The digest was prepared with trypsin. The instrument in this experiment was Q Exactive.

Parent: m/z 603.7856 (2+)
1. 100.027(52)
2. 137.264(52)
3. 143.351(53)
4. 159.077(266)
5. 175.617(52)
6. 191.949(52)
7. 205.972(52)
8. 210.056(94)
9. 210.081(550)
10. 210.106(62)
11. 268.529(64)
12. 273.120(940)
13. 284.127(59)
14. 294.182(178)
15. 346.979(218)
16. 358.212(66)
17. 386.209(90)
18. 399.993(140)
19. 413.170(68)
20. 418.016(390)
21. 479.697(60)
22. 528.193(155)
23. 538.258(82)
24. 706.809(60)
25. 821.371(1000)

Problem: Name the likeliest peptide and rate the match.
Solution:
1. TGNLPADEDFK, 0.99

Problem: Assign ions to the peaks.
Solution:
m/z 294.182: y2
m/z 538.258: y4
m/z 821.371: y7
m/z 159.077: b2
m/z 273.120: b3
m/z 386.209: b4
m/z 358.212: a4
m/z 284.127: int. PAD
m/z 413.170: int. PADE
m/z 528.193: int. PADED

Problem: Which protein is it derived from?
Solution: ATP synthase subunit alpha (atpA, P37808), residues 478 to 488.

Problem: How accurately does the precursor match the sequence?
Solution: The computed m/z is 603.7855; the error is therefore +0.2 ppm.